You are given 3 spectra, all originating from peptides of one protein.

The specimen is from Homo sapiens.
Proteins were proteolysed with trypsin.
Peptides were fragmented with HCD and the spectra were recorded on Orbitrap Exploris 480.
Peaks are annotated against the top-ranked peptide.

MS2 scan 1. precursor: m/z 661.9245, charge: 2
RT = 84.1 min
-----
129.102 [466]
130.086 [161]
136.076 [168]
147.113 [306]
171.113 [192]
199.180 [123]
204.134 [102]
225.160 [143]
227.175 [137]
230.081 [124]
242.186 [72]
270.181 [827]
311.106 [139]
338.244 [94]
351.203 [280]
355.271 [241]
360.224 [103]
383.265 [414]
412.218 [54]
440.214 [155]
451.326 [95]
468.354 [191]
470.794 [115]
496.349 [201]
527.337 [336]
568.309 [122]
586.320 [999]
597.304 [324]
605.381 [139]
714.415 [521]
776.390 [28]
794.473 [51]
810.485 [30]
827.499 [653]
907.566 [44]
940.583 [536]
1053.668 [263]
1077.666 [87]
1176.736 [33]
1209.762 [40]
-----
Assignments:
147.113 → y1 +K
360.224 → y3 +NV
586.320 → y5 +PE
714.415 → y6 +K
827.499 → y7 +L
940.583 → y8 +L
470.794 → y8^2
1053.668 → y9 +L
527.337 → y9^2
1209.762 → y11 +GV
605.381 → y11^2
171.113 → b2 +LG
270.181 → b3 +V
383.265 → b4 +L
496.349 → b5 +L
1077.666 → b10
1176.736 → b11 +V
129.102 → y1-H2O
130.086 → y1-NH3
568.309 → y5-H2O
242.186 → a3
355.271 → a4
468.354 → a5
199.180 → internal LL-CO
227.175 → internal LL
440.214 → internal PENV
Putative IDs:
- LGVLLLKPENVK, 99%

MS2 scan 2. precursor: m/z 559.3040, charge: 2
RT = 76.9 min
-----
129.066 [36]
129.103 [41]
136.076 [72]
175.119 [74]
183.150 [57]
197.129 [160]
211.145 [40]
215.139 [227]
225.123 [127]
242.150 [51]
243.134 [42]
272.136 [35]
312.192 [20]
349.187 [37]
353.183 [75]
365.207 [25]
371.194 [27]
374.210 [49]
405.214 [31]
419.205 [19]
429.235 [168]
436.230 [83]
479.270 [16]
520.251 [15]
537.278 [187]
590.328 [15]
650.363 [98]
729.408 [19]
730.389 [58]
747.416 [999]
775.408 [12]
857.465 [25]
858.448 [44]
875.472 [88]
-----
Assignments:
175.119 → y1 +R
436.230 → y3 +FN
537.278 → y4 +T
650.363 → y5 +L
747.416 → y6 +P
374.210 → y6^2
875.472 → y7 +Q
243.134 → b2 +EL
371.194 → b3 +Q
272.136 → y2-NH3
419.205 → y3-NH3
520.251 → y4-NH3
729.408 → y6-H2O
730.389 → y6-NH3
365.207 → y6-H2O^2
857.465 → y7-H2O
858.448 → y7-NH3
429.235 → y7-H2O^2
225.123 → b2-H2O
353.183 → b3-H2O
215.139 → a2
183.150 → internal PL-CO
211.145 → internal PL
242.150 → internal LQ
312.192 → internal PLT
Putative IDs:
- ELQPLTFNR, 99%

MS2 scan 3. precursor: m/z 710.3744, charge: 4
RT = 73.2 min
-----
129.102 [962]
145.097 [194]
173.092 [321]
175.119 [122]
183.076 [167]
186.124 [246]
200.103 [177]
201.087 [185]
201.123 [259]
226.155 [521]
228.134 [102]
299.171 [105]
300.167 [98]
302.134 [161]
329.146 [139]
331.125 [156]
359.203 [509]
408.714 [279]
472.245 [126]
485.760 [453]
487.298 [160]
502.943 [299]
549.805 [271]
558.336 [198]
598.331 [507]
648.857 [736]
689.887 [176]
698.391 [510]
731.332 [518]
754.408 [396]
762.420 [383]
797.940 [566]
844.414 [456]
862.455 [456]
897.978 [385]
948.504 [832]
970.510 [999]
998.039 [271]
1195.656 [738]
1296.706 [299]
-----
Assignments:
175.119 → y1 +R
359.203 → y3 +PS
487.298 → y4 +K
558.336 → y5 +A
970.510 → y8 +PWE
485.760 → y8^2
549.805 → y9^2 +K
1195.656 → y10 +P
598.331 → y10^2
1296.706 → y11 +T
648.857 → y11^2
698.391 → y12^2 +V
762.420 → y13^2 +Q
797.940 → y14^2 +A
862.455 → y15^2 +E
897.978 → y16^2 +A
948.504 → y17^2 +T
998.039 → y18^2 +V
186.124 → b2 +GK
300.167 → b3 +N
731.332 → b7
844.414 → b8 +L
472.245 → b9^2 +V
145.097 → internal TA-CO
173.092 → internal TA
183.076 → internal AE-H2O
200.103 → internal AQ
201.087 → internal AE
201.123 → internal VT
226.155 → internal PK
228.134 → internal QV
299.171 → internal AQV
302.134 → internal TAE
329.146 → internal EAQ
331.125 → internal TND
Putative IDs:
- GKNTTNDLVTAEAQVTPKPWEAKPSR, 99%

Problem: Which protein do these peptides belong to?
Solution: RecQ-mediated genome instability protein 1 (RMI1, Q9H9A7).

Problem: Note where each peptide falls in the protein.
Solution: GKNTTNDLVTAEAQVTPKPWEAKPSR (108-133), LGVLLLKPENVK (177-188), ELQPLTFNR (335-343).

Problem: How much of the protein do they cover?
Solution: Covered residues: 47/625 (8%).